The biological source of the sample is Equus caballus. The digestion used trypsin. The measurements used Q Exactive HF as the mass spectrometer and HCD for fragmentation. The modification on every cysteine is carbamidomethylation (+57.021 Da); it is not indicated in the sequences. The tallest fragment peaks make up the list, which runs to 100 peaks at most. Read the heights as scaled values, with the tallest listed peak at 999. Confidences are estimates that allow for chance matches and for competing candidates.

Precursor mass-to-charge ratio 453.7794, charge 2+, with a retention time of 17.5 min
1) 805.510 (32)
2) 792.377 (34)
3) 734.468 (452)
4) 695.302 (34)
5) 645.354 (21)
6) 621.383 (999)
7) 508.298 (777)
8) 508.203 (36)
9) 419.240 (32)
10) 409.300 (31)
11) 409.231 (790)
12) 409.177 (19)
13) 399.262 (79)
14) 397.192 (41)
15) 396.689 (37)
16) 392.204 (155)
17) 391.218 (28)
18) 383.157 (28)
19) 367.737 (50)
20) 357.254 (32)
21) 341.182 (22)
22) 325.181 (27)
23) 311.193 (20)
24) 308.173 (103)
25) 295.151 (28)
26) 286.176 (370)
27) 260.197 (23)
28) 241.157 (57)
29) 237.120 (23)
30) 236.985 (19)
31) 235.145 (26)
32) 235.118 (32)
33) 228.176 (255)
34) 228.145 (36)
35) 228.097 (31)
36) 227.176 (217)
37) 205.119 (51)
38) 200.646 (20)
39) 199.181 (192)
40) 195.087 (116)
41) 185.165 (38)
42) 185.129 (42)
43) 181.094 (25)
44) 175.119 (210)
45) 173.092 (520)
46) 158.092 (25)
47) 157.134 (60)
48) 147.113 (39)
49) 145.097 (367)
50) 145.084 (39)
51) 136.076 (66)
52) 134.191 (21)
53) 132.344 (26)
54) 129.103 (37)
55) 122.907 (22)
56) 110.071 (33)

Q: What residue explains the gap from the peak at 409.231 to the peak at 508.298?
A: The residue mass of valine (V) is 99.068, which matches the gap of 99.067.

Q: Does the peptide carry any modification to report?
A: Negative.

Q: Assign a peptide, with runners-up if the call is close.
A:
  TAIIVPHR (firm)

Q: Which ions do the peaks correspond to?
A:
110.071 imm. H
145.097 a2
157.134 int(AI-CO)
158.092 y1-NH3
173.092 b2
175.119 y1
185.129 int(AI)
199.181 int(II-CO)
227.176 int(II)
235.118 int(PH)
286.176 b3
295.151 y2-NH3
311.193 y5++
367.737 y6++
391.218 y3-H2O
392.204 y3-NH3
399.262 b4
409.231 y3
508.298 y4
621.383 y5
734.468 y6
805.510 y7

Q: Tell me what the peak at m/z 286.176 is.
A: The signal at m/z 286.176 corresponds to b3, namely the first 3 residues (TAI), charge 1+.